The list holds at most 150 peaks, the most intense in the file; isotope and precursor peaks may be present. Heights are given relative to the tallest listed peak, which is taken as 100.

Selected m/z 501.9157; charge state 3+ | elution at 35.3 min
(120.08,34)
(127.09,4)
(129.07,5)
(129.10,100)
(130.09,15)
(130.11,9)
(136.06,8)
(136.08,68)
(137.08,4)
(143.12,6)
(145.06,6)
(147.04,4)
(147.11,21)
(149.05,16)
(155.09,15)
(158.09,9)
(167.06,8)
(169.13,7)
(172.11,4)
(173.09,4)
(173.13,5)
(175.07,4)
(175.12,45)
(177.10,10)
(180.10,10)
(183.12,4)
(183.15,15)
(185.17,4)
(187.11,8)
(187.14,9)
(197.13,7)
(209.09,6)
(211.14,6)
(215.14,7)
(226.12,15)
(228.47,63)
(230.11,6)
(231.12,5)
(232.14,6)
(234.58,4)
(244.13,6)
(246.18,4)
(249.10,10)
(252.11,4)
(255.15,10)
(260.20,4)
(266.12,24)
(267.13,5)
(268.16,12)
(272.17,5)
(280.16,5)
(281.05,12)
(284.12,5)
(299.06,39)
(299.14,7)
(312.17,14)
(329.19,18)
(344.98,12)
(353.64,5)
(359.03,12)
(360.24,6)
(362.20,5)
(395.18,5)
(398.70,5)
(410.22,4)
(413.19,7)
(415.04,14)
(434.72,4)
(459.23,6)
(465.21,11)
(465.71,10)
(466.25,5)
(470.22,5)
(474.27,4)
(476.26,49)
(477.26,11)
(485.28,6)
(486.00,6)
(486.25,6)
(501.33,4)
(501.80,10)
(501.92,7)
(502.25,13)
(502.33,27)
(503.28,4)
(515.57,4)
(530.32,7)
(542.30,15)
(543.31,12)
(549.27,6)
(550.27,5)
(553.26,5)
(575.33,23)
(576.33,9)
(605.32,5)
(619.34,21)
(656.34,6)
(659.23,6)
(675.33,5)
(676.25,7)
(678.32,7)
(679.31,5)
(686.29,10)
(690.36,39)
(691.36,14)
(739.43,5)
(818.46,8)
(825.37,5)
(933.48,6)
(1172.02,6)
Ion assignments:
476.26,y4
175.12,y1
690.36,y6
120.08,imm F
266.12,b2
575.33,y5
329.19,y3
312.17,y3-NH3
691.36,y6+i
465.21,b8²⁺
477.26,y4+i
249.10,b2-NH3
686.29,b6
255.15,y2-NH3
576.33,y5+i
158.09,y1-NH3
818.46,y7
413.19,b3
933.48,y8
459.23,y4-NH3
395.18,b3-H2O
675.33,y12-NH3²⁺
470.22,b4
553.26,b5-H2O
272.17,y2
267.13,b2+i
398.70,b7-H2O²⁺
Call: HQFGTDKDVFGPR (prob. 0.99)
Modifications: none
Elemental formula: C67H98N20O20
Monoisotopic mass: 1502.7266 Da
Mass error: -0.9 ppm
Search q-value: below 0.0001
From protein: SR-related and CTD-associated factor 4 (SCAF4, O95104)
Position in protein: 75-87
Organism: Homo sapiens
Observed mass: 1502.725 Da
Residues whose order the peaks leave open: H1-Q2

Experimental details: Biological source: Homo sapiens. Recorded for this sample: strain: HEK-293T; material: nuclear extract; extract: mNeonGreen-Trap immunoprecipitation. The proteins were cleaved with trypsin. Recorded with HCD fragmentation (instrument: Orbitrap Exploris 480).